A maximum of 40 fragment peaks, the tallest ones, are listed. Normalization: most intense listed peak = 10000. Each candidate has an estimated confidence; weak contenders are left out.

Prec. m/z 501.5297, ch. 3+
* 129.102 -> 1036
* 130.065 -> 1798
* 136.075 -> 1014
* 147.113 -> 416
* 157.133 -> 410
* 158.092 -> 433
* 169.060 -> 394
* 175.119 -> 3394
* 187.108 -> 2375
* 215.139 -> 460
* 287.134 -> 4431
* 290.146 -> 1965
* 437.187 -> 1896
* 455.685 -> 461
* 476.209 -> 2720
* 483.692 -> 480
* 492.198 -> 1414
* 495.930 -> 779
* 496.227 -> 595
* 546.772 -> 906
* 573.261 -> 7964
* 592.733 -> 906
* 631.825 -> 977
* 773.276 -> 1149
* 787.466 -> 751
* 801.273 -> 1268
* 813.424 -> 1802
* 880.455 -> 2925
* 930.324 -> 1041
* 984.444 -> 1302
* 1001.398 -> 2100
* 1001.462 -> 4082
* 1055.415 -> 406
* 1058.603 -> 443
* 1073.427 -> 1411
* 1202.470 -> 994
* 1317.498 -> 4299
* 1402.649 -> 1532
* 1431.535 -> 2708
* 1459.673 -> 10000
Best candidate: ANDEYWEPGEDR, carrying a sodium ion in place of a proton (+21.982 Da) at an undetermined site (90%)
Explained peaks:
* 129.102 -> 1036 <unknown>
* 130.065 -> 1798 <unknown>
* 136.075 -> 1014 <immonium Y>
* 147.113 -> 416 <unknown>
* 157.133 -> 410 <unknown>
* 158.092 -> 433 <a_2>
* 169.060 -> 394 <b_2-NH3>
* 175.119 -> 3394 <y_1>
* 187.108 -> 2375 <unknown>
* 215.139 -> 460 <unknown>
* 287.134 -> 4431 <y_5²⁺>
* 290.146 -> 1965 <y_2>
* 437.187 -> 1896 <unknown>
* 455.685 -> 461 <y_7²⁺>
* 476.209 -> 2720 <y_4>
* 483.692 -> 480 <unknown>
* 492.198 -> 1414 <unknown>
* 495.930 -> 779 <unknown>
* 496.227 -> 595 <unknown>
* 546.772 -> 906 <unknown>
* 573.261 -> 7964 <y_5>
* 592.733 -> 906 <y_9-H2O²⁺>
* 631.825 -> 977 <unknown>
* 773.276 -> 1149 <unknown>
* 787.466 -> 751 <unknown>
* 801.273 -> 1268 <unknown>
* 813.424 -> 1802 <unknown>
* 880.455 -> 2925 <unknown>
* 930.324 -> 1041 <b_7>
* 984.444 -> 1302 <unknown>
* 1001.398 -> 2100 <unknown>
* 1001.462 -> 4082 <unknown>
* 1055.415 -> 406 <y_8-H2O>
* 1058.603 -> 443 <unknown>
* 1073.427 -> 1411 <y_8>
* 1202.470 -> 994 <y_9>
* 1317.498 -> 4299 <y_10>
* 1402.649 -> 1532 <unknown>
* 1431.535 -> 2708 <y_11>
* 1459.673 -> 10000 <unknown>

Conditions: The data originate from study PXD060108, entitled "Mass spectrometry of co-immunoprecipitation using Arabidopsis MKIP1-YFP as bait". Species: Arabidopsis thaliana. Experimental condition: strain: Col-0; extract: anti-YFP co-immunoprecipitate. Enzymatic digestion was performed using trypsin. Instrument for these spectra: Q Exactive. Fragments with a clear isotope pattern were recalculated as singly charged ions.